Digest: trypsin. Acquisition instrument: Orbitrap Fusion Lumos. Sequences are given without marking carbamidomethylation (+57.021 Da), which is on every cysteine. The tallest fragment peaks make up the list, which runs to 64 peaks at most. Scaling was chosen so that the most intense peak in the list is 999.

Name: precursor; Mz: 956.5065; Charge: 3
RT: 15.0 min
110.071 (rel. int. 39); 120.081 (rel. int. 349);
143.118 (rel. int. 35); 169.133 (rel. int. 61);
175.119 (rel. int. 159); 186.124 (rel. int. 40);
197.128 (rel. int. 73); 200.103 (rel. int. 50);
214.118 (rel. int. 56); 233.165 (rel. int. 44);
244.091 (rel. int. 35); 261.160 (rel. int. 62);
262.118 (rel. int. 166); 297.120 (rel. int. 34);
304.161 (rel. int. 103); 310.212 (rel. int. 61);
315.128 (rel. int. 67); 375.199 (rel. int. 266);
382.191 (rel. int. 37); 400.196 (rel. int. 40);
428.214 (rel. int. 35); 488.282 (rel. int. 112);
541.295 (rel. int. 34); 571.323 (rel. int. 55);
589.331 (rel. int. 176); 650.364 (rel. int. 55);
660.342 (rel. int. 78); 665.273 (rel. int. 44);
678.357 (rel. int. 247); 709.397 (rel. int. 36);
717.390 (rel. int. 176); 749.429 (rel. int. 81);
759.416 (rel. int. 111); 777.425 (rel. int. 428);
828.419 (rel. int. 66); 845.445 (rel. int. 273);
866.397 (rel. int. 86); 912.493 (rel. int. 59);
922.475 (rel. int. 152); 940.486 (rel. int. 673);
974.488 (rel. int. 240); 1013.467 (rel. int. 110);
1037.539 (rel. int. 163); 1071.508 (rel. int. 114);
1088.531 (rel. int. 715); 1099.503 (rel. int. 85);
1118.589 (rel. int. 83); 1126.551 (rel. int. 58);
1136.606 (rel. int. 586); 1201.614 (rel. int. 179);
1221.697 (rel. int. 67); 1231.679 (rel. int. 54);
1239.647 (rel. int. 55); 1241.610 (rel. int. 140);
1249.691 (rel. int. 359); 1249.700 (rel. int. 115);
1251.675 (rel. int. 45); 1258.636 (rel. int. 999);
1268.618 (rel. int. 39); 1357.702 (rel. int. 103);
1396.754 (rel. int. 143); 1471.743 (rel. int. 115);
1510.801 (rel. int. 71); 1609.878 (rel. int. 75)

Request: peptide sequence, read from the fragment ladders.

The precursor, m/z 956.5065 with charge state 3+, has neutral mass 2866.498 Da.

y fragments, read from the C-terminus, starting with one water and one proton (19.018):
y1 175.119: +156.101 = R
y2 304.161: +129.042 = E
y3 375.199: +71.038 = A
y4 488.282: +113.083 = L/I
y5 589.331: +101.049 = T
y6 717.390: +128.059 = Q
y7 845.445: +128.055 = Q
y8 974.488: +129.043 = E
y9 1088.531: +114.043 = N
y10 1201.614: +113.083 = L/I
y11 1258.636: +57.022 = G
y12 1357.702: +99.066 = V
y13 1471.743: +114.041 = N
Gap from the last y ion to MH+: 1395.76 = unidentified residues

Here is the b series, read from the N-terminus and starting from a proton (1.007):
b? 315.128: +314.121 = a mass that would fit Q + W
b? 428.214: +113.086 = L/I
b? 541.295: +113.081 = L/I
b? 678.357: +137.062 = H
b? 777.425: +99.068 = V
b? 940.486: +163.061 = Y
b? 1037.539: +97.053 = P
b? 1136.606: +99.067 = V
b? 1249.691: +113.085 = L/I
b? 1396.754: +147.063 = F
b? 1510.801: +114.047 = N
b? 1609.878: +99.077 = V

From these steps alone: [gap 314.121]LLHVYPVLFNVGLNEQQTLAER. Read L as L or I.

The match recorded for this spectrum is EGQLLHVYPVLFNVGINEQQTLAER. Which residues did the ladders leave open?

EGQ weighs 314.123, for the gap of 314.121.
The whole peptide comes to 2866.498 Da, against 2866.498 measured.

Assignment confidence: almost certain, 99%
Peak labels: 1258.64 is y11, 1088.53 is y9, 940.49 is b8, 1136.61 is b10, 777.43 is b7, 1249.69 is b11, 120.08 is immonium F, 845.45 is y7, 375.20 is y3, 678.36 is b6, 974.49 is y8, 1201.61 is y10, 589.33 is y5, 717.39 is y6, 262.12 is int(FN), 1037.54 is b9, 175.12 is y1, 922.48 is b8-H2O, 1396.75 is b12, 1241.61 is y11-NH3, 1471.74 is y13, 1071.51 is y9-NH3, 488.28 is y4, 759.42 is b7-H2O, 304.16 is y2, 1357.70 is y12, 1118.59 is b10-H2O, 749.43 is a7, 660.34 is b6-H2O, 1609.88 is b14, 197.13 is int(PV), 1510.80 is b13, 1221.70 is a11, 315.13 is b3, 828.42 is y7-NH3, 261.16 is int(LF), 169.13 is int(PV-CO), 310.21 is int(PVL), 912.49 is a8, 214.12 is int(NV), 650.36 is a6, 571.32 is y5-H2O, 1231.68 is b11-H2O, 233.17 is int(LF-CO), 186.12 is int(NV-CO), 400.20 is int(HVY), 110.07 is immonium H, 244.09 is int(NE), 428.21 is b4, 297.12 is b3-H2O, 541.30 is b5